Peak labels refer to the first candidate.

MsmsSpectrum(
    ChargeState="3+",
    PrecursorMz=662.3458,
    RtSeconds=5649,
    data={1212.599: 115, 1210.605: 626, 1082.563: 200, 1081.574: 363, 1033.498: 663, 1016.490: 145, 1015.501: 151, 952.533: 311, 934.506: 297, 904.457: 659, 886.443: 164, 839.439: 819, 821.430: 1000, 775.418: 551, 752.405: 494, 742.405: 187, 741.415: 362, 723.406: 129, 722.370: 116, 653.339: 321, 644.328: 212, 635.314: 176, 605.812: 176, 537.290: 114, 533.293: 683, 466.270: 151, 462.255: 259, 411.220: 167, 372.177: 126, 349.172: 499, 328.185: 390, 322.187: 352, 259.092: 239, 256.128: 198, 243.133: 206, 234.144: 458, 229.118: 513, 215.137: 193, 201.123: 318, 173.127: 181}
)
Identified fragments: 234.144 y2, 349.172 y3, 462.255 y4, 533.293 y5, 775.418 y7, 904.457 y8, 1033.498 y9, 322.187 b3, 653.339 b6, 752.405 b7, 839.439 b8, 952.533 b9, 1081.574 b10, 1210.605 b11, 605.812 b11(2+), 644.328 y6-18, 886.443 y8-18, 1015.501 y9-18, 1016.490 y9-17, 821.430 b8-18, 411.220 b8-18(2+), 934.506 b9-18, 173.127 SI-28 internal, 201.123 SI internal, 215.137 IE-28 internal, 229.118 ID internal, 243.133 IE internal, 259.092 EE internal, 372.177 IEE internal
Ranking:
1) IAHPSFVSIEEIEAIDSK: 99%
Molecular formula: C89H141N21O30
Error: +0.1 ppm
Bond coverage: 11 of 17
Measured neutral mass: 1984.016 Da
Residues the ladder does not order: I1-H3, P4-F6, I12-E13, S17-K18

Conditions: Sample conditions: organism: Saccharomyces cerevisiae. The sample was digested using trypsin. Fragmentation | HCD.